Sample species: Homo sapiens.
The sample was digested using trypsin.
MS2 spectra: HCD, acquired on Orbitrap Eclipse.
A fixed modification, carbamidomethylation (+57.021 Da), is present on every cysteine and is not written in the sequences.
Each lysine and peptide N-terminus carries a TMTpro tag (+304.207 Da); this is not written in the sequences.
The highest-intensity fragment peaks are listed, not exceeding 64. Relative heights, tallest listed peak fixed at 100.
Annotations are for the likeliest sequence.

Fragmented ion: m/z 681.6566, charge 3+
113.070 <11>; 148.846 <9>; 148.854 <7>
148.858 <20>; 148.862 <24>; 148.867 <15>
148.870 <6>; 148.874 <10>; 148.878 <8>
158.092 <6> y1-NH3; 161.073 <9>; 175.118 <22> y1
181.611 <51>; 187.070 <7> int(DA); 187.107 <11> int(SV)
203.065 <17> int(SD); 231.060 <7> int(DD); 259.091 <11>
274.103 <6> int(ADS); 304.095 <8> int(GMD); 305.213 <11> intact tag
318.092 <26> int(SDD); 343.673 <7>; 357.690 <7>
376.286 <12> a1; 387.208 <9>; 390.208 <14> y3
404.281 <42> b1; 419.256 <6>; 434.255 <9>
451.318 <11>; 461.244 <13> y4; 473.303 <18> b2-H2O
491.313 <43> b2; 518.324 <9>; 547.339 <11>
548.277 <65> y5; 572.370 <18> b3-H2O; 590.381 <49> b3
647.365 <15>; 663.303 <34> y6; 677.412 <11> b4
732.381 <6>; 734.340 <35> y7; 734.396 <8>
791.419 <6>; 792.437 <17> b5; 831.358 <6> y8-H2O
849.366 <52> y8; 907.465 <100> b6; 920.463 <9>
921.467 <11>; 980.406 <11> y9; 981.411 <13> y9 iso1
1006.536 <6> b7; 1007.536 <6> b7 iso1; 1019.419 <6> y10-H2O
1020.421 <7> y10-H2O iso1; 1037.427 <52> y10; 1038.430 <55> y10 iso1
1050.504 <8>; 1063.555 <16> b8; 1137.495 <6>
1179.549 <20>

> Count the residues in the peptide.
Its length is 17 residues.

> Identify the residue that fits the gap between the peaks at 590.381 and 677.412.
For a gap of 87.031, the match is serine (S), with residue mass 87.032.

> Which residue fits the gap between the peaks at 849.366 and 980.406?
The residue mass of methionine (M) is 131.040, which matches the gap of 131.040.

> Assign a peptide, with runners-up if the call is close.
VSVSDDVGMDADSASQR
Estimated confidence: 99%

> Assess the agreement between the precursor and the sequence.
Calculation gives m/z 681.6588, hence an error of -3.3 ppm.

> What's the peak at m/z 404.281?
m/z 404.281 is due to b1, that is, the first residue (V), charge 1+.

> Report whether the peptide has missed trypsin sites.
No site was missed.